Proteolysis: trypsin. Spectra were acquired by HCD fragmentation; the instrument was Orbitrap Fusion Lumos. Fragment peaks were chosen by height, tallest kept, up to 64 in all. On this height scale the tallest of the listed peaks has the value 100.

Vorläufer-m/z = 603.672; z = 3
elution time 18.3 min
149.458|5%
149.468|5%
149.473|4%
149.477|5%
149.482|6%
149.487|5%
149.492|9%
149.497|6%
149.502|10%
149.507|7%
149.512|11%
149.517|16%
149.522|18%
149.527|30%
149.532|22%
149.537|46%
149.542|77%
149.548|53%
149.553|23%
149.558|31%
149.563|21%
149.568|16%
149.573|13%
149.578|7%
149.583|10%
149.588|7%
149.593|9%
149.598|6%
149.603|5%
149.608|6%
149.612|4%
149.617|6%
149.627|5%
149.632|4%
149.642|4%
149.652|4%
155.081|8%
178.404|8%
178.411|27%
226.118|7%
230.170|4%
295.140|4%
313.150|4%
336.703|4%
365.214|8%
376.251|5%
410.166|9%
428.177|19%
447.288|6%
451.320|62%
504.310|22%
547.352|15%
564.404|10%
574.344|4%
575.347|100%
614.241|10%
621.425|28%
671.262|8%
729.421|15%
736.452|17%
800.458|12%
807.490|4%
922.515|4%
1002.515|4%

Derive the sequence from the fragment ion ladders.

The precursor ion at m/z 603.672 carries charge 3+, so its neutral mass is 1807.994 Da.

y series (read from the C-terminus; start 19.018, water plus a proton):
y1 451.320: +432.302 = K(+304.21)
y2 564.404: +113.084 = L/I
y3 621.425: +57.021 = G
y4 736.452: +115.027 = D
y5 807.490: +71.038 = A
y6 922.515: +115.025 = D
Delta mass, final y ion to intact peptide (MH+): 886.49 = unidentified residues

The b ladder begins at 1.007 (a proton) and is read from the N-terminus:
b1 376.251: +375.244 = A with the terminal +304.21
b2 447.288: +71.037 = A
b3 504.310: +57.022 = G
b4 575.347: +71.037 = A
b6 729.421: +154.074 = a gap that could be G + P
b7 800.458: +71.037 = A
b9 1002.515: +202.057 = a gap that could be D + S

The complement of y 922.515 lies 87.04 from b 800.458: S

Putting the steps together: (tmtpro)-AAGA[154.074 Da]ASDADGLK(tmtpro). This is not a full sequence. Mass does not tell L from I, so L stands for either.

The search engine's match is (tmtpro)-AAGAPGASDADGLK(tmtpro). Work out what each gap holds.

154.074: PG, 154.074 by calculation
The peptide's calculated mass is 1807.993 Da.

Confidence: 99%
Peaks accounted for: 226.118 (internal-GAP); 313.150 (internal-PGAS); 376.251 (b1); 428.177 (internal-PGASD); 447.288 (b2); 451.320 (y1); 504.310 (b3); 547.352 (a4); 564.404 (y2); 575.347 (b4); 621.425 (y3); 729.421 (b6); 736.452 (y4); 800.458 (b7); 807.490 (y5); 922.515 (y6); 1002.515 (b9)